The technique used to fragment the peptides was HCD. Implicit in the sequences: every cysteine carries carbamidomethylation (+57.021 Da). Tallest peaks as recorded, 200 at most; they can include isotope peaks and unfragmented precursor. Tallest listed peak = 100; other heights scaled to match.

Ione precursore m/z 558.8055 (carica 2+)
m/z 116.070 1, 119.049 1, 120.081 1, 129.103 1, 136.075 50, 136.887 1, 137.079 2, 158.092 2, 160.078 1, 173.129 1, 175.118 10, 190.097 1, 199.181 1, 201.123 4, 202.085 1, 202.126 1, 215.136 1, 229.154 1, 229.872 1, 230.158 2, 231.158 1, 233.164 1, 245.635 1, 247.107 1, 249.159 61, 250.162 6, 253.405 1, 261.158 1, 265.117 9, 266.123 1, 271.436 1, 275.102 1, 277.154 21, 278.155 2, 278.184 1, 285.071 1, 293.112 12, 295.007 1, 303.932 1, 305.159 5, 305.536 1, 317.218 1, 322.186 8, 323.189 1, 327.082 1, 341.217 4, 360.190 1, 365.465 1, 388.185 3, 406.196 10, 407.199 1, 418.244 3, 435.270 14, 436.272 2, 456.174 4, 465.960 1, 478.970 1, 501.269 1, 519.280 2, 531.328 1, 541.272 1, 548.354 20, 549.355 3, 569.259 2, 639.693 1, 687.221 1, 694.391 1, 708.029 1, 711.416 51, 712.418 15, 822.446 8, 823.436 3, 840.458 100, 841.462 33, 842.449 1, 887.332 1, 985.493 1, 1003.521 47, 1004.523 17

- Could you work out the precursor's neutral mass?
  Subtract 1.00728 from the m/z and multiply the result by 2: 1115.596 Da.

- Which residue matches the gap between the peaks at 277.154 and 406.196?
  The gap amounts to 129.042; the matching residue is glutamate (E) at residue mass 129.043.

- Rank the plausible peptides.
  IYEYIIFR
Confidence: 99%
Alternative assignments: none close

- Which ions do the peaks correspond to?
  y6 (840.46) | a2 (249.16) | y5 (711.42) | imm. Y (136.08) | y7 (1003.52) | y6 13C (841.46) | b2 (277.15) | y4 (548.35) | y7 13C (1004.52) | y5 13C (712.42) | y3 (435.27) | YE internal (293.11) | y1 (175.12) | b3 (406.20) | YE-CO internal (265.12) | y6-H2O (822.45) | y2 (322.19) | a2 13C (250.16) | y2-NH3 (305.16) | YEY internal (456.17) | y6-NH3 (823.44) | y3-NH3 (418.24) | b3-H2O (388.19) | y4 13C (549.36) | b4 (569.26) | EYII internal (519.28) | imm. Y 13C (137.08) | y1-NH3 (158.09) | y3 13C (436.27) | b2 13C (278.16) | b3 13C (407.20) | IF internal (261.16) | y4-NH3 (531.33) | YE-H2O internal (275.10) | IF-CO internal (233.16) | y5-NH3 (694.39) | imm. F (120.08) | y2 13C (323.19) | YE-CO internal 13C (266.12)

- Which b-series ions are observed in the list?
  b2, b3 and b4.

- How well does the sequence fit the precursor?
  Error -4.5 ppm vs. calculated m/z 558.8080.